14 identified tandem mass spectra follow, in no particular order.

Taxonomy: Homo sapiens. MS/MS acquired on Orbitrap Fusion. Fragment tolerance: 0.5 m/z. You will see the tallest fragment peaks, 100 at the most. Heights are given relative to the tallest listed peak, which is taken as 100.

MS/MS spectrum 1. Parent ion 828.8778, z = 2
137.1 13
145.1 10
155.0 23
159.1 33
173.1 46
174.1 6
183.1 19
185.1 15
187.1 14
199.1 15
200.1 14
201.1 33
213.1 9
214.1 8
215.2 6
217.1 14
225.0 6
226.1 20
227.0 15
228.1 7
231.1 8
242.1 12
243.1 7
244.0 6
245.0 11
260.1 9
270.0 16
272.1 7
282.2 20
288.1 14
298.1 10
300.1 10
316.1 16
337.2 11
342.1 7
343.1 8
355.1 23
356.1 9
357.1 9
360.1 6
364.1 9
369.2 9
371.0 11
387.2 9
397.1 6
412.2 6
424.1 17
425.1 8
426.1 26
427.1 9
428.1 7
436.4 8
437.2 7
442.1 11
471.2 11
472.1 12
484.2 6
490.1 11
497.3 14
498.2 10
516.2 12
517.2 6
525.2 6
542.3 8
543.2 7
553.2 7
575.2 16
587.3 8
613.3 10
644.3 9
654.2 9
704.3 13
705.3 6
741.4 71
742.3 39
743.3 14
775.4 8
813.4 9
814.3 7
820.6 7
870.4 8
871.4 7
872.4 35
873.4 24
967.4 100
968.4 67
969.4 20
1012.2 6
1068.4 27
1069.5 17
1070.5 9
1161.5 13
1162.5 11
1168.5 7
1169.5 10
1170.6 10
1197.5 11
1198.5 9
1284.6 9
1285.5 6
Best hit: EADGSETPEPFAAEAK[Label:13C(6)15N(2)] (confidence 0.99)
Modifications: a heavy SILAC label on K16; Chemical formula: C64[13C]6H105N15[15N]2O29; Monoisotopic mass: 1655.7406 Da; Matched intensity: 46%; From protein: Staphylococcal nuclease domain-containing protein 1 (SND1, Q7KZF4); Precursor neutral mass: 1655.741 Da
Fragment assignments:
137.1  y1-H2O
155.0  y1
173.1  a2
183.1  b2-H2O
201.1  b2
226.1  y2
288.1  a3
298.1  b3-H2O
316.1  b3
337.2  y3-H2O
355.1  b4-H2O or y3
426.1  y4
427.1  y4+i
442.1  b5-H2O
484.2  y9^2
497.3  y5
644.3  y6
741.4  y7
742.3  y7+i
870.4  y8
967.4  y9
968.4  y9+i
1068.4  y10
1069.5  y10+i
1197.5  y11
1198.5  y11+i
1284.6  y12

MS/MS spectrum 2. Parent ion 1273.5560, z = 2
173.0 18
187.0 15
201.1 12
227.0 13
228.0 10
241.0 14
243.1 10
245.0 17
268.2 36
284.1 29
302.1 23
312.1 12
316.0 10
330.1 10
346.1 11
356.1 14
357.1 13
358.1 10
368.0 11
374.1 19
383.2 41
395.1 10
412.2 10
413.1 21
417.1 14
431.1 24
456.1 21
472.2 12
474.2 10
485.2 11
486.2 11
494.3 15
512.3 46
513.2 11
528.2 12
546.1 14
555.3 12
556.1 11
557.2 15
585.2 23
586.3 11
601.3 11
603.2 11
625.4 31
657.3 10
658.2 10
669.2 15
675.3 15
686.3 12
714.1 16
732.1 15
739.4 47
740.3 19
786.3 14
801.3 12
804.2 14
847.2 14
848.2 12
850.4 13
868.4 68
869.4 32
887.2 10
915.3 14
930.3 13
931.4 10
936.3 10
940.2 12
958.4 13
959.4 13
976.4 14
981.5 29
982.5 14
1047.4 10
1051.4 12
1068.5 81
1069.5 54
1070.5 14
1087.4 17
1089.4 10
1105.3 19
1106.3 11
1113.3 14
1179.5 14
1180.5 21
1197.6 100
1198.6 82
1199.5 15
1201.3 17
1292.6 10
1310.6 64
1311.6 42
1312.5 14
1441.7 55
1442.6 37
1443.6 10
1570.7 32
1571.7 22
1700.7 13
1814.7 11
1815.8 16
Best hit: ATEDGEEDEEMIESIENLEDLK[Label:13C(6)15N(2)] (confidence 0.99)
Modifications: a heavy SILAC label on K22; Chemical formula: C97[13C]6H164N22[15N]2O48S; Monoisotopic mass: 2545.0993 Da; Matched intensity: 65%; From protein: DNA replication licensing factor MCM2 (MCM2, P49736); Precursor neutral mass: 2545.097 Da
Fragment assignments:
173.0  b2
268.2  y2
284.1  b3-H2O
302.1  b3
383.2  y3
417.1  b4
456.1  b5-H2O
474.2  b5
494.3  y4-H2O
512.3  y4
513.2  y4+i
585.2  b6-H2O
586.3  b6-H2O+i
603.2  b6
625.4  y5
714.1  b7-H2O
732.1  b7
739.4  y6
740.3  y6+i
847.2  b8
850.4  y7-H2O or y14^2
868.4  y7
869.4  y7+i
958.4  b9-H2O
976.4  b9
981.5  y8
982.5  y8+i
1068.5  y9
1069.5  y9+i
1087.4  b10-H2O
1105.3  b10
1106.3  b10+i
1179.5  y10-H2O
1180.5  y10-NH3
1197.6  y10
1198.6  y10+i
1292.6  y11-H2O
1310.6  y11
1311.6  y11+i
1441.7  y12
1442.6  y12+i
1570.7  y13
1571.7  y13+i
1814.7  y15

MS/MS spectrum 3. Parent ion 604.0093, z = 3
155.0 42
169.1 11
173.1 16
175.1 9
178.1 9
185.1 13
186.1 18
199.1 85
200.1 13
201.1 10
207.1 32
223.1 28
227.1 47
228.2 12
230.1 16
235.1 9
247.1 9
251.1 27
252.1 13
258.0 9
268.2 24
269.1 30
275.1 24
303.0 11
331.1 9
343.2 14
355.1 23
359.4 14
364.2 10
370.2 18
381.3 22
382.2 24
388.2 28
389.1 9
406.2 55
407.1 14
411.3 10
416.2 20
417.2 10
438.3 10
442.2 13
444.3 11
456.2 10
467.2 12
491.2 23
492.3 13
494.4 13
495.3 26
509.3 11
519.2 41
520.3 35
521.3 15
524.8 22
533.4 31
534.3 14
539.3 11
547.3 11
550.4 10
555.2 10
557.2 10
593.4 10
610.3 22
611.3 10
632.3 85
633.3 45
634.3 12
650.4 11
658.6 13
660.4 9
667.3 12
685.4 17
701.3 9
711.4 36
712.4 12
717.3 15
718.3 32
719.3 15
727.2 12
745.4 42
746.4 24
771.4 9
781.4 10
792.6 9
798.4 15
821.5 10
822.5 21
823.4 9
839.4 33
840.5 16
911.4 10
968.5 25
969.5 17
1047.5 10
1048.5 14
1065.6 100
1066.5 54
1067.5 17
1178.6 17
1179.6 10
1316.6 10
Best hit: ILMHHIPEQTTQLLK[Label:13C(6)15N(2)] (confidence 0.99)
Modifications: a heavy SILAC label on K15; Chemical formula: C75[13C]6H136N20[15N]2O22S; Monoisotopic mass: 1809.0062 Da; Matched intensity: 45%; From protein: Vacuolar protein sorting-associated protein 11 homolog (VPS11, Q9H270); Precursor neutral mass: 1809.006 Da
Fragment assignments:
155.0  y1
199.1  a2
227.1  b2
251.1  y2-NH3
268.2  y2
381.3  y3
495.3  b4
509.3  y4
533.4  y9^2
550.4  b9^2
610.3  y5
611.3  y5+i
632.3  b5
633.3  b5+i
658.6  y11^2
711.4  y6
712.4  y6+i
727.2  y12^2
745.4  b6
746.4  b6+i
792.6  y13^2
839.4  y7
840.5  y7+i
968.5  y8
969.5  y8+i
1065.6  y9
1066.5  y9+i
1178.6  y10
1179.6  y10+i

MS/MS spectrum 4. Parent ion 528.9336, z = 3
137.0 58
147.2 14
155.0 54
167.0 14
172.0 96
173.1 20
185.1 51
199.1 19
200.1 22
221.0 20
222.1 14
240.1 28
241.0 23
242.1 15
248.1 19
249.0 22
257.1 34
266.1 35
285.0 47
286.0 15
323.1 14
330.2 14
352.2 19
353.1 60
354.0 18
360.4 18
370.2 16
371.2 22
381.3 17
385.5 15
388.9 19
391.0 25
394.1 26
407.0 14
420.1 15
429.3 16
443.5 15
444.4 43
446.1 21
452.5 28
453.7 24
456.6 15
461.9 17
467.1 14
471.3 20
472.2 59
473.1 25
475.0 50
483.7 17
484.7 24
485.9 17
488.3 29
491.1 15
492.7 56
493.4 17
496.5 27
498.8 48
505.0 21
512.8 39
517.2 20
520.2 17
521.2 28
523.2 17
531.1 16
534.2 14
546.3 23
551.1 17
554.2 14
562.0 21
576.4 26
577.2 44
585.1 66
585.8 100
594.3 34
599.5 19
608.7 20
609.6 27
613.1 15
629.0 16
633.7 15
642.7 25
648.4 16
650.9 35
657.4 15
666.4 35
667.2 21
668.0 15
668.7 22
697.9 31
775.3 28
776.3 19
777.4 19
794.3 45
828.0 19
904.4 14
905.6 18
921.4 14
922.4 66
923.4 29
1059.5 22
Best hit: GNLIQHQQGHTGER[Label:13C(6)15N(4)] (confidence 0.99)
Modifications: a heavy SILAC label on R14; Chemical formula: C58[13C]6H103N21[15N]4O22; Monoisotopic mass: 1583.7792 Da; Matched intensity: 26%; Precursor neutral mass: 1583.779 Da
Fragment assignments:
155.0  b2-NH3
172.0  b2
185.1  y1
257.1  a3
285.0  b3
370.2  a4
371.2  y3
461.9  y8^2
472.2  y4
473.1  y4+i
594.3  y10^2
650.9  y11^2
666.4  y6
794.3  y7
922.4  y8
923.4  y8+i
1059.5  y9

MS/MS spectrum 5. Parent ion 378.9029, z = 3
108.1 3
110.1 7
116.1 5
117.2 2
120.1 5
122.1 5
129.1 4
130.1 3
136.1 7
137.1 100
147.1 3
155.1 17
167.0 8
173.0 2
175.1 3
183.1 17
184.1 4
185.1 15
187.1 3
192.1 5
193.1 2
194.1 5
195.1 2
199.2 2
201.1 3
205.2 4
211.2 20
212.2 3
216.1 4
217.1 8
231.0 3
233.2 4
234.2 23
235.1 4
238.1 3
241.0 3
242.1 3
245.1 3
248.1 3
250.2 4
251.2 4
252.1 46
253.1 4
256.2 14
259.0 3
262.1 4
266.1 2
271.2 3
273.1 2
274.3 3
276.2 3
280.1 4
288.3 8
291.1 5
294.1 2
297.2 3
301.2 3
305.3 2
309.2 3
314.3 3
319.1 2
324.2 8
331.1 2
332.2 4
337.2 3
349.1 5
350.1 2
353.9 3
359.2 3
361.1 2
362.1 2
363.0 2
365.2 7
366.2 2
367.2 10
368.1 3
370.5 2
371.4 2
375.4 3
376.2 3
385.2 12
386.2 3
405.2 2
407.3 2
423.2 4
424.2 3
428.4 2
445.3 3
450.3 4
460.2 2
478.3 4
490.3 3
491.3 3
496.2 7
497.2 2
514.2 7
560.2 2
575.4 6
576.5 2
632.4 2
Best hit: DK[Label:13C(6)15N(2)]DGK[Label:13C(6)15N(2)]PLLPK[Label:13C(6)15N(2)] (confidence 0.99)
Modifications: a heavy SILAC label on K2, a heavy SILAC label on K5 and a heavy SILAC label on K10; Chemical formula: C32[13C]18H87N7[15N]6O15; Monoisotopic mass: 1133.6871 Da; Matched intensity: 43%; From protein: Calpastatin (CAST, P20810); Precursor neutral mass: 1133.687 Da
Fragment assignments:
137.1  y1-H2O
155.1  y1
183.1  y3^2
234.2  y2-H2O or b2-H2O
252.1  y2 or b2
365.2  y3
366.2  y3+i
367.2  b3
368.1  b3+i
385.2  y7^2
478.3  y4
560.2  b5
575.4  y5
576.5  y5+i

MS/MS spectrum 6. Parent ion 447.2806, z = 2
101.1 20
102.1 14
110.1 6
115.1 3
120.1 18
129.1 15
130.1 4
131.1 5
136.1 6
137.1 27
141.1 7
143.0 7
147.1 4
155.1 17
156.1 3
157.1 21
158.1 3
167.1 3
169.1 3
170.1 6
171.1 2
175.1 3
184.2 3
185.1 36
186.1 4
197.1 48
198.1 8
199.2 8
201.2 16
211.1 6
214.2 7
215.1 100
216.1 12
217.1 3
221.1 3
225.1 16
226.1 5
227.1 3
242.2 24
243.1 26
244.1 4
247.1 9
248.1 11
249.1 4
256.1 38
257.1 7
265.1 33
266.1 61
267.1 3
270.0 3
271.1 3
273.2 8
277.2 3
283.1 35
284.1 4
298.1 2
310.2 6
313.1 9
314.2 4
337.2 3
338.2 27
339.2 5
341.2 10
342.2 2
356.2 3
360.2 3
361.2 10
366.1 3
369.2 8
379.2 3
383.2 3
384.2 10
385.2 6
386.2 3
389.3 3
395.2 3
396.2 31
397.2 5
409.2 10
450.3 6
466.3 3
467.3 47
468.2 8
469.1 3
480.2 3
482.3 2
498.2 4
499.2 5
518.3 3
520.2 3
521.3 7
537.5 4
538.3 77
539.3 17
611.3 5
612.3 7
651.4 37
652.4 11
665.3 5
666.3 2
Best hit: ELLAALQK[Label:13C(6)15N(2)] (confidence 0.99)
Modifications: a heavy SILAC label on K8; Chemical formula: C34[13C]6H72N8[15N]2O12; Monoisotopic mass: 892.5473 Da; Matched intensity: 52%; From protein: Calcium homeostasis endoplasmic reticulum protein (CHERP, Q8IWX8); Precursor neutral mass: 892.547 Da
Fragment assignments:
137.1  y1-H2O
155.1  y1
215.1  a2
225.1  b2-H2O
243.1  b2
265.1  y2-H2O
266.1  y2-NH3
283.1  y2
338.2  b3-H2O
356.2  b3
379.2  y3-NH3
396.2  y3
397.2  y3+i
409.2  b4-H2O
450.3  y4-NH3
467.3  y4
468.2  y4+i
480.2  b5-H2O
498.2  b5
521.3  y5-NH3
538.3  y5
539.3  y5+i
611.3  b6
651.4  y6
652.4  y6+i

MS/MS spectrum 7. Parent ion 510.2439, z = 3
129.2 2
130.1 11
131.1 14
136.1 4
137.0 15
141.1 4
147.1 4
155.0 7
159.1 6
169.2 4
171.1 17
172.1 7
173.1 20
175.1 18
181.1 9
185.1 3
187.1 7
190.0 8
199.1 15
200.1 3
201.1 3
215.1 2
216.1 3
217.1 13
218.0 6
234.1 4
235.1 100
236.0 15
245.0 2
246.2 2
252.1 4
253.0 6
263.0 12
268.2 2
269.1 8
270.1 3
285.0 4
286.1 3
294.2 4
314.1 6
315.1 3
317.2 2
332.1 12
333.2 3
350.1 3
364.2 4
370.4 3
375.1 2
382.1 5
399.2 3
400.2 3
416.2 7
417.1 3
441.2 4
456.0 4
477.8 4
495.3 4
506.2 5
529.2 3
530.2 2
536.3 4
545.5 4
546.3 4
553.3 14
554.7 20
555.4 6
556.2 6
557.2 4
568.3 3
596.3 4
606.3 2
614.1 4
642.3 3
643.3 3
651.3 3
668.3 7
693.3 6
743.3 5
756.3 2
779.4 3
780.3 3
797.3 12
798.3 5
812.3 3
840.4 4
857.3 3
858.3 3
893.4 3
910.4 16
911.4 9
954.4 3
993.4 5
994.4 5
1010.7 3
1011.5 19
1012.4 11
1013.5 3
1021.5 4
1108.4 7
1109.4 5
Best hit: DFSAPTLEDHFNK[Label:13C(6)15N(2)] (confidence 0.99)
Modifications: a heavy SILAC label on K13; Chemical formula: C62[13C]6H97N15[15N]2O23; Monoisotopic mass: 1527.7085 Da; Matched intensity: 42%; From protein: Microfibrillar-associated protein 1 (MFAP1, P55081); Precursor neutral mass: 1527.710 Da
Fragment assignments:
137.0  y1-H2O
155.0  y1
235.1  a2
245.0  b2-H2O
252.1  y2-NH3
263.0  b2
269.1  y2
332.1  b3-H2O
350.1  b3
416.2  y3
417.1  y3+i
553.3  y4
554.7  y9^2
651.3  y5-NH3
668.3  y5
797.3  y6
798.3  y6+i
910.4  y7
911.4  y7+i
1011.5  y8
1012.4  y8+i

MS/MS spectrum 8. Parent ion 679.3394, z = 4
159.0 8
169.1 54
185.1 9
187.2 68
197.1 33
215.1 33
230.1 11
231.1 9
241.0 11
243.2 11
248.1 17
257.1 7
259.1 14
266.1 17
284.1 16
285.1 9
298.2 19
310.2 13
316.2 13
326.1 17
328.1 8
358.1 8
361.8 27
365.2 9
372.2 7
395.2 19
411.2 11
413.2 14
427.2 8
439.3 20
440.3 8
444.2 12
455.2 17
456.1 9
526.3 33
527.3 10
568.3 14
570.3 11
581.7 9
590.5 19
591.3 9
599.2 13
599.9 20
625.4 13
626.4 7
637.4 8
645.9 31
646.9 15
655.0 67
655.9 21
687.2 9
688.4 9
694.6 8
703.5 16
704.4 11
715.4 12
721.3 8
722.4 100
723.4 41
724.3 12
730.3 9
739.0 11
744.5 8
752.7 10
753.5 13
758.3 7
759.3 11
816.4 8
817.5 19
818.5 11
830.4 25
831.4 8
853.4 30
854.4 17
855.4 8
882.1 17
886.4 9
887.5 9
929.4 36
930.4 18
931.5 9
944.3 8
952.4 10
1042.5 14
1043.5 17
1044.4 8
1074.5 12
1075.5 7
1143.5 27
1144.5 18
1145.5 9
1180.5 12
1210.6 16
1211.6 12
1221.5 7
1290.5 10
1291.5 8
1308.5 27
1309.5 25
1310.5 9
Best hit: EK[Label:13C(6)15N(2)]VWAHYEEQPVEEVMPVLEEK[Label:13C(6)15N(2)] (confidence 0.99)
Modifications: a heavy SILAC label on K2 and a heavy SILAC label on K22; Chemical formula: C110[13C]12H184N24[15N]4O39S; Monoisotopic mass: 2713.3280 Da; Matched intensity: 38%; From protein: Staphylococcal nuclease domain-containing protein 1 (SND1, Q7KZF4); Precursor neutral mass: 2713.328 Da
Fragment assignments:
159.0  immonium W
248.1  b2-H2O
266.1  b2
284.1  y2
361.8  y6^2
365.2  b3
395.2  y3-H2O
413.2  y3
427.2  y7^2
526.3  y4
527.3  y4+i
625.4  y5
655.0  b10^2
703.5  b11^2
722.4  y6
723.4  y6+i
759.3  b6
817.5  b13^2
853.4  y7
854.4  y7+i
882.1  b14^2
952.4  y8
1180.5  b9
1210.6  y10
1211.6  y10+i
1290.5  b10-H2O
1308.5  b10
1309.5  b10+i

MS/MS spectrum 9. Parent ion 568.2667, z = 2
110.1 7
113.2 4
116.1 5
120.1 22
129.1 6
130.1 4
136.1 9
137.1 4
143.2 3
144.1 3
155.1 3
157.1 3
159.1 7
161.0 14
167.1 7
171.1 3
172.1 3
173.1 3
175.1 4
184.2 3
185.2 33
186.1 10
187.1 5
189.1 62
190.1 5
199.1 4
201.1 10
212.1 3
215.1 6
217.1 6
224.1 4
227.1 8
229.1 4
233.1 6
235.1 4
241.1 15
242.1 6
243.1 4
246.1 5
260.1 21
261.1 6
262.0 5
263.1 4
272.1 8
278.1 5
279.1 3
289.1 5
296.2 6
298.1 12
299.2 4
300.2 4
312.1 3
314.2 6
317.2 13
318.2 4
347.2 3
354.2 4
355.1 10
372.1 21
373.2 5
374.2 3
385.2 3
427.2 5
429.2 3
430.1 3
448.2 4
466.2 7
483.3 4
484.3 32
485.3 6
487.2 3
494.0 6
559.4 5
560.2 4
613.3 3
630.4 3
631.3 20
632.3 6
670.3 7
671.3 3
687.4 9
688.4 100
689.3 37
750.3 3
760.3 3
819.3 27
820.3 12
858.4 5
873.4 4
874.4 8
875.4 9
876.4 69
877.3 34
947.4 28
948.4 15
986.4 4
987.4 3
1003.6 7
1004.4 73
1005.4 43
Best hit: MGAGMGFGLER[Label:13C(6)15N(4)] (confidence 0.99)
Modifications: a heavy SILAC label on R11; Chemical formula: C41[13C]6H76N10[15N]4O14S2; Monoisotopic mass: 1134.5190 Da; Matched intensity: 67%; From protein: Heterogeneous nuclear ribonucleoprotein M (HNRNPM, P52272); Precursor neutral mass: 1134.519 Da
Fragment assignments:
120.1  immonium F
161.0  a2
167.1  y1-H2O
171.1  b2-H2O
185.2  y1
189.1  b2
260.1  b3
289.1  a4
296.2  y2-H2O
314.2  y2
317.2  b4
427.2  y3
430.1  b5-H2O
448.2  b5
466.2  y4-H2O
484.3  y4
485.3  y4+i
487.2  b6-H2O
613.3  y5-H2O
631.3  y5
632.3  y5+i
670.3  y6-H2O
688.4  y6
689.3  y6+i
819.3  y7
820.3  y7+i
858.4  y8-H2O
876.4  y8
877.3  y8+i
947.4  y9
948.4  y9+i
986.4  y10-H2O
1004.4  y10
1005.4  y10+i

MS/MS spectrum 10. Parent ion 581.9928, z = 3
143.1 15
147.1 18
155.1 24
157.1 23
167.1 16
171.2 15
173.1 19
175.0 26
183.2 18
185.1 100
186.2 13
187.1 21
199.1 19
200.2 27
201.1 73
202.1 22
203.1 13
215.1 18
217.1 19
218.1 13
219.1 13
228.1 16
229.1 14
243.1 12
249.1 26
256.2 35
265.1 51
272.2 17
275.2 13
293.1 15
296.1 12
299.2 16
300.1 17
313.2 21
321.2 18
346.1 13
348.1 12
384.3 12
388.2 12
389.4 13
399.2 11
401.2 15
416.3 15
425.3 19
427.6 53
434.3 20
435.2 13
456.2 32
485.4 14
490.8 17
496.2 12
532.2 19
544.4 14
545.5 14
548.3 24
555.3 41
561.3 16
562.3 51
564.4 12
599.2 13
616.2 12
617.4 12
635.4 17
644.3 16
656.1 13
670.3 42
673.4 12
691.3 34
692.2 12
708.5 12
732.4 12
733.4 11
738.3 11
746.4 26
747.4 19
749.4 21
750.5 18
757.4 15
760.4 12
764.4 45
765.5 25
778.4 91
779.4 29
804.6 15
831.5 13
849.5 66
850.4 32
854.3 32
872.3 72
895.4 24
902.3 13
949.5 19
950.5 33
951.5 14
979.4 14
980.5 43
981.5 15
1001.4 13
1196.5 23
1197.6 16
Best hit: K[Label:13C(6)15N(2)]VQALSEMASEQLK[Label:13C(6)15N(2)]R[Label:13C(6)15N(4)] (confidence 0.99)
Modifications: a heavy SILAC label on K1, a heavy SILAC label on K14 and a heavy SILAC label on R15; Chemical formula: C54[13C]18H128N14[15N]8O24S; Monoisotopic mass: 1742.9559 Da; Matched intensity: 38%; From protein: mRNA export factor GLE1 (GLE1, Q53GS7); Precursor neutral mass: 1742.957 Da
Fragment assignments:
167.1  y1-H2O
185.1  y1
321.2  y2
346.1  y5^2 or b3-H2O
416.3  y3-H2O or y7-H2O^2
425.3  y7^2
434.3  y3
490.8  y8^2
544.4  y4-H2O
548.3  b5
555.3  y9^2
562.3  y4
599.2  y10^2
635.4  b6
673.4  y5-H2O
691.3  y5
692.2  y5+i
760.4  y6-H2O
764.4  b7
765.5  b7+i
778.4  y6
779.4  y6+i
804.6  y14^2
849.5  y7
850.4  y7+i
895.4  b8
980.5  y8
981.5  y8+i
1196.5  y10
1197.6  y10+i

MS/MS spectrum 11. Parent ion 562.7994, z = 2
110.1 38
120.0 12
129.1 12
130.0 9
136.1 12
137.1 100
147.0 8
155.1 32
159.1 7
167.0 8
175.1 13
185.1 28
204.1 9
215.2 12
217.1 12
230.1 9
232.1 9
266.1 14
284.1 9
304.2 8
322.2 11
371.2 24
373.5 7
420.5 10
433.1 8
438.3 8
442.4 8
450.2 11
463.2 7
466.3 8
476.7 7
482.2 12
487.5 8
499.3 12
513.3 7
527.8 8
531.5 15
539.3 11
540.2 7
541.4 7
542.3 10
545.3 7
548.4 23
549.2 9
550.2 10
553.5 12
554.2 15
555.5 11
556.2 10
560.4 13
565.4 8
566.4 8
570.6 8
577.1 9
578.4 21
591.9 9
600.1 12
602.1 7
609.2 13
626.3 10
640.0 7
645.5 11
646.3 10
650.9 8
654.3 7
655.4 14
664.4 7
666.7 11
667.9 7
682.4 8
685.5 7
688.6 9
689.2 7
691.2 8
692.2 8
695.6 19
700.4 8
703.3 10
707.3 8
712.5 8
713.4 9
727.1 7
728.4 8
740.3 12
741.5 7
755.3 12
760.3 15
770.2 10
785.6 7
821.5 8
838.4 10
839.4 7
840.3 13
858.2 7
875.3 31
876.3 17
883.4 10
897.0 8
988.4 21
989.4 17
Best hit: K[Label:13C(6)15N(2)]LDNFQSEK[Label:13C(6)15N(2)] (confidence 0.99)
Modifications: a heavy SILAC label on K1 and a heavy SILAC label on K9; Chemical formula: C36[13C]12H77N9[15N]4O17; Monoisotopic mass: 1123.5844 Da; Matched intensity: 29%; From protein: Zinc finger protein 770 (ZNF770, Q6IQ21); Precursor neutral mass: 1123.584 Da
Fragment assignments:
120.0  immonium F
137.1  y1-H2O
155.1  y1
232.1  b2-H2O
266.1  y2-H2O
284.1  y2
371.2  y3
438.3  y7^2
482.2  y4-NH3
499.3  y4
626.3  b5
646.3  y5
760.3  y6
875.3  y7
876.3  y7+i
988.4  y8
989.4  y8+i

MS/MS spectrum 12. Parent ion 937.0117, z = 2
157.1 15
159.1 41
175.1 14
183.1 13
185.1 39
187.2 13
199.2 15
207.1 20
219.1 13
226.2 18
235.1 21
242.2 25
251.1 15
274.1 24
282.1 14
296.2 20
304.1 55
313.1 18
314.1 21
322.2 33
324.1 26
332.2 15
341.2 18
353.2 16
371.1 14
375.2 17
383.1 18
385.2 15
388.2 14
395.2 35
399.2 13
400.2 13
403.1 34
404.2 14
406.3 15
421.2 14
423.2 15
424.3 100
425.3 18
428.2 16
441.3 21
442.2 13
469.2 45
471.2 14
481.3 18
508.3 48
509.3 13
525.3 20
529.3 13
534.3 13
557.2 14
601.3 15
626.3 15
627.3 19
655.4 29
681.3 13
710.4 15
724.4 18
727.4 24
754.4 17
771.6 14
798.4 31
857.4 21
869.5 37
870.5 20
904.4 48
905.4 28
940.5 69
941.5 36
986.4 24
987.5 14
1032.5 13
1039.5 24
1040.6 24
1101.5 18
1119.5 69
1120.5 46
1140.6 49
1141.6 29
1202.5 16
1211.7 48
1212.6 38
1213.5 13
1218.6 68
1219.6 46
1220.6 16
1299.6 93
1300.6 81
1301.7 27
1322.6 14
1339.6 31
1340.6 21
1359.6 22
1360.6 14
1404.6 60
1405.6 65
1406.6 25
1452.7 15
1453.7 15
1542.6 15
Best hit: AYSVLQATVAAATTTPTAK[Label:13C(6)15N(2)] (confidence 0.99)
Modifications: a heavy SILAC label on K19; Chemical formula: C76[13C]6H137N19[15N]2O28; Monoisotopic mass: 1872.0084 Da; Matched intensity: 34%; From protein: Protein Smaug homolog 2 (SAMD4B, Q5PRF9); Precursor neutral mass: 1872.009 Da
Fragment assignments:
207.1  a2
226.2  y2
235.1  b2
304.1  b3-H2O
322.2  b3
403.1  b4-H2O
421.2  b4
424.3  y4
425.3  y4+i
525.3  y5
534.3  b5
626.3  y6
727.4  y7
798.4  y8
869.5  y9
870.5  y9+i
940.5  y10
941.5  y10+i
986.4  b10-H2O
1039.5  y11
1140.6  y12
1141.6  y12+i
1211.7  y13
1212.6  y13+i
1322.6  y14-NH3
1339.6  y14
1340.6  y14+i
1452.7  y15
1453.7  y15+i

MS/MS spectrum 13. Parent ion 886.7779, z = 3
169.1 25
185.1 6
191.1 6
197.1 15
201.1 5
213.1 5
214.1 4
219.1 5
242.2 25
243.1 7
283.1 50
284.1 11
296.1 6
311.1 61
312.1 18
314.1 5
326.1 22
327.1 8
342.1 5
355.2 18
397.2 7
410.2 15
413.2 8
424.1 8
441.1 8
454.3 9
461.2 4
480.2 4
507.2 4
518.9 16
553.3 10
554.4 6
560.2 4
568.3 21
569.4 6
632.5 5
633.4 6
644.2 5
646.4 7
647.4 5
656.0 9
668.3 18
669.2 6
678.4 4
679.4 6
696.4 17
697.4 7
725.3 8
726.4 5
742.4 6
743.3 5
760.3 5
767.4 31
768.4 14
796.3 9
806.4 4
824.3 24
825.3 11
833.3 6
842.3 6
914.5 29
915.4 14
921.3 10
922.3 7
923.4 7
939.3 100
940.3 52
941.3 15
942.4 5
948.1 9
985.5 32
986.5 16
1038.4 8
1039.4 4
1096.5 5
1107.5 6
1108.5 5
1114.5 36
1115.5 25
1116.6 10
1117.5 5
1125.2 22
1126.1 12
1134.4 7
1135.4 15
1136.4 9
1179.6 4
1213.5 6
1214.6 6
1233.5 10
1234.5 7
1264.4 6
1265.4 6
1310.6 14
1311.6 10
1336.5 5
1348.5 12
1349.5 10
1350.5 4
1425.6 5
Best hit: FYVPPTQEDGVDPVEAFAQNVLSK[Label:13C(6)15N(2)] (confidence 0.99)
Modifications: a heavy SILAC label on K24; Chemical formula: C115[13C]6H180N26[15N]2O39; Monoisotopic mass: 2657.3104 Da; Matched intensity: 45%; From protein: FACT complex subunit SSRP1 (SSRP1, Q08945); Precursor neutral mass: 2657.312 Da
Fragment assignments:
242.2  y2
283.1  a2
311.1  b2
355.2  y3
410.2  b3
454.3  y4
507.2  b4
568.3  y5
569.4  y5+i
656.0  y12^2
678.4  y6-H2O
679.4  y6-NH3
696.4  y6
697.4  y6+i
767.4  y7
768.4  y7+i
833.3  b7
914.5  y8
915.4  y8+i
985.5  y9
986.5  y9+i
1096.5  y10-H2O
1114.5  y10
1115.5  y10+i
1125.2  y21^2
1134.4  b10
1233.5  b11
1234.5  b11+i
1310.6  y12
1311.6  y12+i
1348.5  b12
1349.5  b12+i

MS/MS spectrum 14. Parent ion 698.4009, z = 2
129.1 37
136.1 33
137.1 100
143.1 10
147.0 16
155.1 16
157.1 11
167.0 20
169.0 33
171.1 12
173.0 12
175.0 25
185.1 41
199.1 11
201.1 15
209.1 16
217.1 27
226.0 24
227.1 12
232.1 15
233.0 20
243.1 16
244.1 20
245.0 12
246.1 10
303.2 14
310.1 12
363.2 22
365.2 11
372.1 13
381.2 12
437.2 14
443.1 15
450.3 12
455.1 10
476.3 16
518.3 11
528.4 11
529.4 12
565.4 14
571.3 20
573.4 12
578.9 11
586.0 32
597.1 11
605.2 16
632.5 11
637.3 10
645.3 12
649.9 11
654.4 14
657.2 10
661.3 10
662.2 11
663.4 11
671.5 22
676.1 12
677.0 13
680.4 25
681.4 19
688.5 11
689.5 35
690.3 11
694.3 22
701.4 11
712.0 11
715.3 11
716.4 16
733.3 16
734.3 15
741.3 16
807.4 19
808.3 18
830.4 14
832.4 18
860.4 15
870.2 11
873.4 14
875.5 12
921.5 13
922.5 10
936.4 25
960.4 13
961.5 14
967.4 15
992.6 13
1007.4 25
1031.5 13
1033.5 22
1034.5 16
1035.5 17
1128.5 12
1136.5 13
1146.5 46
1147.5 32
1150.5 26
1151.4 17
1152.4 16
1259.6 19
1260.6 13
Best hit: K[Label:13C(6)15N(2)]LDAQVQELHAK[Label:13C(6)15N(2)] (confidence 0.99)
Modifications: a heavy SILAC label on K1 and a heavy SILAC label on K12; Chemical formula: C48[13C]12H102N14[15N]4O19; Monoisotopic mass: 1394.7853 Da; Matched intensity: 30%; From protein: Myosin-10 (MYH10, P35580); Precursor neutral mass: 1394.787 Da
Fragment assignments:
137.1  y1-H2O
155.1  y1
226.0  y2
232.1  b2-H2O
233.0  b2-NH3
363.2  y3
365.2  b3
476.3  y4
586.0  b10^2
605.2  y5
645.3  b6-H2O
689.5  precursor-H2O^2
733.3  y6
832.4  y7
960.4  y8
1031.5  y9
1033.5  b9
1034.5  b9+i
1146.5  y10
1147.5  y10+i
1259.6  y11
1260.6  y11+i